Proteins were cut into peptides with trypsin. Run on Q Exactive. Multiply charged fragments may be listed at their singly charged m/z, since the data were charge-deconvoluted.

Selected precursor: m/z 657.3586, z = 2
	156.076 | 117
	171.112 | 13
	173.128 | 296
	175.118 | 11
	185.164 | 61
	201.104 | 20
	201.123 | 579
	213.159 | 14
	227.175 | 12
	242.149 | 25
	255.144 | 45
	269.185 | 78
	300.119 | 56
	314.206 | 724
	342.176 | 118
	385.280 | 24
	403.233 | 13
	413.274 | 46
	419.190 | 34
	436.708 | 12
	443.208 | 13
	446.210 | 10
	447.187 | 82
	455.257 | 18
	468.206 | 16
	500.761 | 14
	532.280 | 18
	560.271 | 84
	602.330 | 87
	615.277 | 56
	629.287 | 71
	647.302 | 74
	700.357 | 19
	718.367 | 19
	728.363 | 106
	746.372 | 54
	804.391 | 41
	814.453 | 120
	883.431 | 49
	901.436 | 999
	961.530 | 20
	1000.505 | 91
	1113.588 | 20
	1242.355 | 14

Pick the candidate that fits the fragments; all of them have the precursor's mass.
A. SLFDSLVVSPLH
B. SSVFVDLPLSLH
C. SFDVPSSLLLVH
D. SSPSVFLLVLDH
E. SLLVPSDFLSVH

Chosen: E (SLLVPSDFLSVH). A count of matched b and y ions gives 3 for A, 1 for B, 2 for C, 2 for D and 13 for E.

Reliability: firm
Marked peaks:
- y1, 156.08
- a2, 173.13
- internal LV-CO, 185.16
- b2, 201.12
- internal LV, 213.16
- internal LL, 227.18
- y2, 255.14
- internal PSD, 300.12
- b3, 314.21
- y3, 342.18
- a4, 385.28
- b4, 413.27
- internal PSDF, 447.19
- y4, 455.26
- y9++, 500.76
- internal PSDFL, 560.27
- y5, 602.33
- internal PSDFLS, 647.30
- y7, 804.39
- y8-H2O, 883.43
- y8, 901.44
- y9, 1000.51
- y10, 1113.59